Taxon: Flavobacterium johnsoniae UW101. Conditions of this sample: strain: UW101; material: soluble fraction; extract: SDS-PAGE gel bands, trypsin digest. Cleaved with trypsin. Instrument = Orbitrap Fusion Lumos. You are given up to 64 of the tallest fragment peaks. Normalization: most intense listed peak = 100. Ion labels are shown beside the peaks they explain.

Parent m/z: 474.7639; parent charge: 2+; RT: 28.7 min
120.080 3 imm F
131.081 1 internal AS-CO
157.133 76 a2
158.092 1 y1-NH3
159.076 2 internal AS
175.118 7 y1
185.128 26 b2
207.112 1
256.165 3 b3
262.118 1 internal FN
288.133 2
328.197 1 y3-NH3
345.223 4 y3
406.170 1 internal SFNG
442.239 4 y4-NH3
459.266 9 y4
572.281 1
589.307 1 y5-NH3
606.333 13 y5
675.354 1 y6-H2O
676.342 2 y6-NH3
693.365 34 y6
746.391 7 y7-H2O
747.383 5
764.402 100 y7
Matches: {"AIASFNGIR": "99%"}
Precursor mass error: -5.9 ppm
Bonds covered: 6 of 8
From protein: UDP-N-acetylmuramate--L-alanine ligase (murC, A5FIY4)
Precursor neutral mass: 947.513 Da
Residues the ladder does not order: A1-I2, G7-I8